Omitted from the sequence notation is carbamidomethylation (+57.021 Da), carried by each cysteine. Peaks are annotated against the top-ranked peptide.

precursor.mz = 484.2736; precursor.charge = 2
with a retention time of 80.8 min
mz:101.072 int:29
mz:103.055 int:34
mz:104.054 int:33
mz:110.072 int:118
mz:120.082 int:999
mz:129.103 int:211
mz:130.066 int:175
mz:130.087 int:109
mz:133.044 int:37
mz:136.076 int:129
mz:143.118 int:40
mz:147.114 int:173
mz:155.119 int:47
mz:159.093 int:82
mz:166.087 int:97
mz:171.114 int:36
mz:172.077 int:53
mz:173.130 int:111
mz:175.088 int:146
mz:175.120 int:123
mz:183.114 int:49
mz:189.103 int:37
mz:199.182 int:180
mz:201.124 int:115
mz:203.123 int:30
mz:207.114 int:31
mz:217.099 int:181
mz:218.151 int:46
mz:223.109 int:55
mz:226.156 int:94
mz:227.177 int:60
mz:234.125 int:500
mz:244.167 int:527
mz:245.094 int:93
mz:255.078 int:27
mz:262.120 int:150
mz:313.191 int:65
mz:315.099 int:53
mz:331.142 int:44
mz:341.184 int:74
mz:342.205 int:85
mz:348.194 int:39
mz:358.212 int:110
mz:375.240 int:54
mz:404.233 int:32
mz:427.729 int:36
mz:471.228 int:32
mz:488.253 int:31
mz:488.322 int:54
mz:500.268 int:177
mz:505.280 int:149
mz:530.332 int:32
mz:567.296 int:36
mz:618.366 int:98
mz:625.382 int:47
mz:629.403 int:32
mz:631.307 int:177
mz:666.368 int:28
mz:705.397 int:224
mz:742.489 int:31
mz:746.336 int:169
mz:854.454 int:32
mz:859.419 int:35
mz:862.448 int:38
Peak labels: 175.120 [y1], 375.240 [y3], 488.322 [y4], 625.382 [y5], 313.191 [y5²⁺], 854.454 [y7], 427.729 [y7²⁺], 358.212 [y3-NH3], 110.072 [imm. H]
Match: INDHILSR
Confidence: likely
Precursor neutral mass: 966.533 Da

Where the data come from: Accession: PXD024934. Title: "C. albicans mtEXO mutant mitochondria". The origin of the sample is Candida albicans. Sample conditions: material: isolated mitochondria; extract: FASP trypsin digest. Digested with trypsin. The mass spectrometer used was LTQ Orbitrap Elite, with HCD as the fragmentation method.